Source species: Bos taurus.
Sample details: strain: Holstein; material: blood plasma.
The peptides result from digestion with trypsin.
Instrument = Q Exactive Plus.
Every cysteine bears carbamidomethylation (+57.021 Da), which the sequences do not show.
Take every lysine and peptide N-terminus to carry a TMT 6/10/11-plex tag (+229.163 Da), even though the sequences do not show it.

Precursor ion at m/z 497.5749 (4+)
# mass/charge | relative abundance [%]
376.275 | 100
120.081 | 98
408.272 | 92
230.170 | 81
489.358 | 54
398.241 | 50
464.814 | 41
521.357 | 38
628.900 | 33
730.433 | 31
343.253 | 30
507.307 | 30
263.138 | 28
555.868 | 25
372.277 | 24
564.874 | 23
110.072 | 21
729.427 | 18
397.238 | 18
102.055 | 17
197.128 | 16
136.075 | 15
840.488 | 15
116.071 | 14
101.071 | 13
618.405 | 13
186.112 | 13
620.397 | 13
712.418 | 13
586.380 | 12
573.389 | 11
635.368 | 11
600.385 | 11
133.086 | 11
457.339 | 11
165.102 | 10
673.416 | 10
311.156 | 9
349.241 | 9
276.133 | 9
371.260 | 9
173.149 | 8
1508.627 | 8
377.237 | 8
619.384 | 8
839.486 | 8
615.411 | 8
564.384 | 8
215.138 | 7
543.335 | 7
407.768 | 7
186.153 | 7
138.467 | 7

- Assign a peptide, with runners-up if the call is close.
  {"LKDILSQLEIK": "firm"}

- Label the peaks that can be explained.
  {"376.275": "y1+", "489.358": "y2+", "618.405": "y3+", "343.253": "b1+", "408.272": "b3++", "464.814": "b4++", "521.357": "b5++", "564.874": "b6++", "628.900": "b7++", "600.385": "y3-H2O+", "555.868": "b6-H2O++", "101.071": "Imm-Q", "102.055": "Imm-E", "230.170": "cleaved tag"}

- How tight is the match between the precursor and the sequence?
  Theory gives m/z 497.5747; the error is then +0.4 ppm.

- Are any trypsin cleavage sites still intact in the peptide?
  The enzyme failed to cut after K2, giving a count of 1.

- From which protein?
  Serpin A3-8 (SERPINA3-8, A6QPQ2), residues 321 to 331.

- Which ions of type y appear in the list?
  y1, y2 and y3.